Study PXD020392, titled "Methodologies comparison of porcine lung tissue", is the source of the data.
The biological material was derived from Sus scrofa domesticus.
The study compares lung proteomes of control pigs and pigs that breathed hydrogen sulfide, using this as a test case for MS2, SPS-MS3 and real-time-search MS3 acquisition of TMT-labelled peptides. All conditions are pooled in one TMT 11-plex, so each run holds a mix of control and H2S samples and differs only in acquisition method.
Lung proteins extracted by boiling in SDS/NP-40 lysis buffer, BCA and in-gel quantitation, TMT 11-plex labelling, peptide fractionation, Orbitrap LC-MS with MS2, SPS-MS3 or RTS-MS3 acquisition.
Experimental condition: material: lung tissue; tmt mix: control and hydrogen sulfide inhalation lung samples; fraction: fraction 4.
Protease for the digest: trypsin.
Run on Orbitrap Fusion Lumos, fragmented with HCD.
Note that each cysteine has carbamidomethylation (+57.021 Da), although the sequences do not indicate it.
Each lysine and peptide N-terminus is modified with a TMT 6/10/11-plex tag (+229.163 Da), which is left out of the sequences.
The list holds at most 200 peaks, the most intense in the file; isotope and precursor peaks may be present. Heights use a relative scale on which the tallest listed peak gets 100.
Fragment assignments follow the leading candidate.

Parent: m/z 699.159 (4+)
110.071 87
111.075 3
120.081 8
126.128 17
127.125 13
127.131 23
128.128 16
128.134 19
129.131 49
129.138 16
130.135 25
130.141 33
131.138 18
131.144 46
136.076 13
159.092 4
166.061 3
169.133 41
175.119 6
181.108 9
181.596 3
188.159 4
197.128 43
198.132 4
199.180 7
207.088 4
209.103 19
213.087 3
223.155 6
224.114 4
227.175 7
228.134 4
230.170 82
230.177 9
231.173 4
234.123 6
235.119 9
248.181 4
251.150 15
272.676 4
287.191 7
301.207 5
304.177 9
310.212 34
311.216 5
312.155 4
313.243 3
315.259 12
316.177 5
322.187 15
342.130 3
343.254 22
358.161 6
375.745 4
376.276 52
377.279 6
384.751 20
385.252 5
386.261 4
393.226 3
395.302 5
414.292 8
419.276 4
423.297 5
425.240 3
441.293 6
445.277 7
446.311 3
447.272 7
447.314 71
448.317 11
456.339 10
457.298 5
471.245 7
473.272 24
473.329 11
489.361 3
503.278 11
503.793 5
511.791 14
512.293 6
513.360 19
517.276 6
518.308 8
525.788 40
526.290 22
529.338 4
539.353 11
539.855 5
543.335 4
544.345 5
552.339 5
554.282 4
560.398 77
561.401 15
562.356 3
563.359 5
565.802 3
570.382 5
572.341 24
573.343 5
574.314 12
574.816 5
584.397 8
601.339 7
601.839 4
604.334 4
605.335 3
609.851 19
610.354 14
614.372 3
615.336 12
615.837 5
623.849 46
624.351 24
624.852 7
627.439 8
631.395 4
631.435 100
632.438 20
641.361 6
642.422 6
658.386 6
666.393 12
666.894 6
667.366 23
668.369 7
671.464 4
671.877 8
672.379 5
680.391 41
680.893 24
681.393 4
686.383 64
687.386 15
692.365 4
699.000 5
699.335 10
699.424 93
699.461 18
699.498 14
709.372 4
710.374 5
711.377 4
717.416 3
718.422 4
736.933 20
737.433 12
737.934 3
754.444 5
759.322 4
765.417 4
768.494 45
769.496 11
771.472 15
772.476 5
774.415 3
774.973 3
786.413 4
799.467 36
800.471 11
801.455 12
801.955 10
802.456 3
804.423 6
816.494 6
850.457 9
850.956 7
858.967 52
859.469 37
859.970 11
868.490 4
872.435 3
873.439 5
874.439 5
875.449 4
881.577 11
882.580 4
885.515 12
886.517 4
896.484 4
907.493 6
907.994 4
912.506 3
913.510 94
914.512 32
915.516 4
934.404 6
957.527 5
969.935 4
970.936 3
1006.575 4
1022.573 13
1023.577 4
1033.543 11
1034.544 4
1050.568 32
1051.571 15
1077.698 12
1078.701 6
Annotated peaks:
110.071,immonium H
111.075,immonium H+i
126.128,tag reporter
127.125,tag reporter
127.131,tag reporter
128.128,tag reporter
128.134,tag reporter
129.131,tag reporter
129.138,tag reporter
130.135,tag reporter
130.141,tag reporter
131.138,tag reporter
131.144,tag reporter
159.092,immonium W
169.133,internal-PV-CO
181.108,internal-HA-CO
197.128,internal-PV
198.132,internal-PV+i
199.180,internal-LL-CO
209.103,internal-HA
213.087,internal-DP
223.155,internal-LH-CO
227.175,internal-LL
228.134,internal-NL
230.170,whole tag
231.173,whole tag+i
235.119,internal-HP
251.150,internal-LH
287.191,b1
310.212,internal-PVL
311.216,internal-PVL+i
312.155,internal-DPV
322.187,internal-LHA
342.130,internal-EDP
358.161,internal-LED
376.276,y1
377.279,y1+i
384.751,y5(2+)
385.252,y5(2+)+i
393.226,internal-HAIA
423.297,internal-PVLL
425.240,internal-DPVL
441.293,y6(2+)
445.277,a2
447.272,internal-HPVL
447.314,y2
448.317,y2+i
471.245,internal-LLED
473.272,b2
517.276,b7-NH3(2+)
518.308,internal-PVLHA
525.788,b7(2+)
526.290,b7(2+)+i
539.353,y8(2+)
539.855,y8(2+)+i
544.345,a3
552.339,internal-PVLLE
560.398,y3
561.401,y3+i
565.802,b8-NH3(2+)
572.341,b3
573.343,b3+i
574.314,b8(2+)
574.816,b8(2+)+i
615.336,b9-NH3(2+)
615.837,b9-NH3(2+)+i
623.849,b9(2+)
624.351,b9(2+)+i
624.852,b9(2+)+2i
631.395,internal-PVLHAI
631.435,y4
632.438,y4+i
658.386,a4
667.366,internal-PVLLED
668.369,internal-PVLLED+i
671.877,b10-NH3(2+)
672.379,b10-NH3(2+)+i
680.391,b10(2+)
680.893,b10(2+)+i
681.393,b10(2+)+2i
686.383,b4
687.386,b4+i
736.933,b11(2+)
737.433,b11(2+)+i
737.934,b11(2+)+2i
768.494,y5
769.496,y5+i
771.472,a5
772.476,a5+i
799.467,b5
800.471,b5+i
801.455,b12(2+)
801.955,b12(2+)+i
802.456,b12(2+)+2i
850.457,b13-NH3(2+)
850.956,b13-NH3(2+)+i
858.967,b13(2+)
859.469,b13(2+)+i
859.970,b13(2+)+2i
881.577,y6
882.580,y6+i
885.515,a6
886.517,a6+i
896.484,b6-NH3
907.493,b14(2+)
907.994,b14(2+)+i
913.510,b6
914.512,b6+i
915.516,b6+2i
1022.573,a7
1023.577,a7+i
1033.543,b7-NH3
1034.544,b7-NH3+i
1050.568,b7
1051.571,b7+i
1077.698,y8
1078.701,y8+i
Best hit: GWVNLNHPVLLEDPVLHAIAK (99%)
Share of listed intensity explained: 78% | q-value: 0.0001 | Measured neutral mass: 2792.607 Da | Residues the ladder does not order: none